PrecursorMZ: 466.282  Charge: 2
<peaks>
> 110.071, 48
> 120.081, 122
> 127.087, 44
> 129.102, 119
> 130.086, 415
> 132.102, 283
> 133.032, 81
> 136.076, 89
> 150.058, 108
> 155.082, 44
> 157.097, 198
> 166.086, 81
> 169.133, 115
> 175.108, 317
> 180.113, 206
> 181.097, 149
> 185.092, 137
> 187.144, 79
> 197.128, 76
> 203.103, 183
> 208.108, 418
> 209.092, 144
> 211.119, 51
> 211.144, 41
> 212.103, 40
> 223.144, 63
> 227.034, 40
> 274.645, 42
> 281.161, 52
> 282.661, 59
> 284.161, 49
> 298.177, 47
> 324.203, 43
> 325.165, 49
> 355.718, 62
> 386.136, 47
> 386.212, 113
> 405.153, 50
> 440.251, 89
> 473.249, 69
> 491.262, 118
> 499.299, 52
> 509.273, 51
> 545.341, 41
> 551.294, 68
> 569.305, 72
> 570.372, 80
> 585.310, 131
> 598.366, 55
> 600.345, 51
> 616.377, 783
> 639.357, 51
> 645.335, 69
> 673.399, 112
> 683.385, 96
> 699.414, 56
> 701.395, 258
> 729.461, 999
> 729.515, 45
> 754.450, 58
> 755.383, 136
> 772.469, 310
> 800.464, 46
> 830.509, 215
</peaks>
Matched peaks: 132.102 is y1, 175.108 is a2, 185.092 is b2-H2O, 203.103 is b2, 298.177 is b3-H2O, 386.212 is int. ARAS, 545.341 is y5, 598.366 is y6-H2O, 616.377 is y6, 673.399 is a7, 683.385 is b7-H2O, 701.395 is b7, 729.461 is y7, 772.469 is a8, 800.464 is b8, 830.509 is y8
Call: TTIARASVL (almost certain, 99%)
Chemical formula: C40H74N12O13
Intensity explained: 47%
Cleavages seen: 6 of 8
From protein: LIM and calponin homology domains-containing protein 1 (LIMCH1, Q9UPQ0)
Organism: Homo sapiens

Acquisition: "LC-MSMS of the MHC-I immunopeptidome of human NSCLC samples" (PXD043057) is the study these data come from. Source organism: Homo sapiens. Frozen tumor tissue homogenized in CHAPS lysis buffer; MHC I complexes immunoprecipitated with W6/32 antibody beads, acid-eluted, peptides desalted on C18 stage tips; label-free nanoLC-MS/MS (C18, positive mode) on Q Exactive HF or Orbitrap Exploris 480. Was there a digestion step? No, the peptides were measured without protease treatment.